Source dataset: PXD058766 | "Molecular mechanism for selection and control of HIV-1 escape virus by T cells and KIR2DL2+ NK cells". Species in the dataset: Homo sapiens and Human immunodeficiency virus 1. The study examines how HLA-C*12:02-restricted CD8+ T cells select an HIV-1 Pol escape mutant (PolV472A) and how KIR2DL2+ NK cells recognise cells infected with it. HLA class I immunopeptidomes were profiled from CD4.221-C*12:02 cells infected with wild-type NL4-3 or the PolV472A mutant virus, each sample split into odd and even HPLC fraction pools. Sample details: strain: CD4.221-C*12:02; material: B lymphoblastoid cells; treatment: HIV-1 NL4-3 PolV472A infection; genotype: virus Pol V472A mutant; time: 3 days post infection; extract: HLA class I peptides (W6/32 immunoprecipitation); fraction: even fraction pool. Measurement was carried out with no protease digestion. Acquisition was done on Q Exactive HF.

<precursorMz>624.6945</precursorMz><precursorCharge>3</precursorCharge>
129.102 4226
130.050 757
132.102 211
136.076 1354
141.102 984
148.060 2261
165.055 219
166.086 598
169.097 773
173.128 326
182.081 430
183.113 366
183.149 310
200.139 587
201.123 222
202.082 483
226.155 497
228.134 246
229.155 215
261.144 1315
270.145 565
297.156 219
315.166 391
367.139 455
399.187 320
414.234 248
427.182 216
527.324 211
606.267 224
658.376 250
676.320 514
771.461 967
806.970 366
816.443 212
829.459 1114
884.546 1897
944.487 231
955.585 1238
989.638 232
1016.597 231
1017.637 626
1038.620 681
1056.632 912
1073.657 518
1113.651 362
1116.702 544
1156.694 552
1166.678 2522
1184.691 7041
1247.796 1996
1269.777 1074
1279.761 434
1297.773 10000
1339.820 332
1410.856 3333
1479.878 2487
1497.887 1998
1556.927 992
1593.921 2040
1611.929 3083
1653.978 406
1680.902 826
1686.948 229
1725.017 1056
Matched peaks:
| m/z | ion |
|---|---|
| 130.050 | y(1)-H2O |
| 141.102 | a(2) |
| 148.060 | y(1) |
| 169.097 | b(2) |
| 173.128 | internal LS-CO |
| 183.113 | internal LS-H2O |
| 200.139 | internal NL-CO |
| 201.123 | internal LS |
| 202.082 | internal SN |
| 228.134 | internal NL |
| 261.144 | y(2) |
| 297.156 | internal LSN-H2O |
| 315.166 | internal LSN |
| 414.234 | internal IATQ |
| 658.376 | b(6) |
| 771.461 | b(7) |
| 816.443 | y(7) |
| 884.546 | b(8) |
| 955.585 | b(9) |
| 1038.620 | b(10)-H2O |
| 1056.632 | b(10) |
| 1156.694 | a(11) |
| 1166.678 | b(11)-H2O |
| 1184.691 | b(11) |
| 1269.777 | a(12) |
| 1279.761 | b(12)-H2O |
| 1297.773 | b(12) |
| 1410.856 | b(13) |
| 1479.878 | b(14)-H2O |
| 1497.887 | b(14) |
| 1593.921 | b(15)-H2O |
| 1611.929 | b(15) |
| 1686.948 | y(15)-NH3 |
| 1725.017 | b(16) |
Match: APPVRHLIATQLLSNLE (99%)
Modifications: none
Monoisotopic mass: 1871.0629 Da
Mass error: -0.6 ppm
Matched intensity: 73%
Bonds covered: 12 of 16
Protein: Adhesion G protein-coupled receptor E5 (ADGRE5, P48960)
Organism: Homo sapiens
Observed mass: 1871.062 Da
Residues the ladder does not order: A1-P2, P3-H6